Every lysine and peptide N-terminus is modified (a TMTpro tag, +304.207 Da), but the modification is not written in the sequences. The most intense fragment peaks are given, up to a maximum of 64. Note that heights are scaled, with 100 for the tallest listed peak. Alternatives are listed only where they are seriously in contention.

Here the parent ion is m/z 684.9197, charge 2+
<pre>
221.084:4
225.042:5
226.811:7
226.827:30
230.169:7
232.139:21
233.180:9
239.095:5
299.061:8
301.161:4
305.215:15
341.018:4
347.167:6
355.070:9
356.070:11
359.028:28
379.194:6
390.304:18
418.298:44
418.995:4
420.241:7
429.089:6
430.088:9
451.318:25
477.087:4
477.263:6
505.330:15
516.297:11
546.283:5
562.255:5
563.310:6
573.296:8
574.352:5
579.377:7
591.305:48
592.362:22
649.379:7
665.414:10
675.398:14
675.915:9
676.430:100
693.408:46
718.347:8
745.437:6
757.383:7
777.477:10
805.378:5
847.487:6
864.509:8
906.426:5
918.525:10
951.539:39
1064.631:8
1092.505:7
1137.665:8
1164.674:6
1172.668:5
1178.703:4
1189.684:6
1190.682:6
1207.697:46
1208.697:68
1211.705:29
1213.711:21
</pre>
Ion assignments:
| m/z | ion |
|---|---|
| 451.318 | y1 +K |
| 579.377 | y3 +GA |
| 676.430 | y4 +P |
| 777.477 | y5 +T |
| 864.509 | y6 +S |
| 951.539 | y7 +S |
| 418.298 | b1 +I |
| 505.330 | b2 +S |
| 592.362 | b3 +S |
| 693.408 | b4 +T |
| 847.487 | b6 +PG |
| 918.525 | b7 +A |
| 574.352 | b3-H2O |
| 675.398 | b4-H2O |
| 390.304 | a1 |
| 665.414 | a4 |
| 675.915 | precursor-H2O(2+) |
| 305.215 | tag ion |
Peptide matches: {"ISSTPGAK": 0.99}
Mods: only the fixed ones; Molecular formula: C48[13C]14H107N11[15N]4O18; Share of listed intensity explained: 43%; Cleavages seen: 7 of 7; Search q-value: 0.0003; Measured neutral mass: 1367.825 Da

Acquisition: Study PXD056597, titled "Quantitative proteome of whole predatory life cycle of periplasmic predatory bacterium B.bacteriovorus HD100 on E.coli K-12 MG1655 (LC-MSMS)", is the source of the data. Biological source: Bdellovibrio bacteriovorus HD100. Sample details: strain: HD100 and K-12 MG1655; material: cell pellet; genotype: wild type; medium: Ca/HEPES buffer. Proteolytic enzyme: trypsin. The instrument was Orbitrap Fusion Lumos.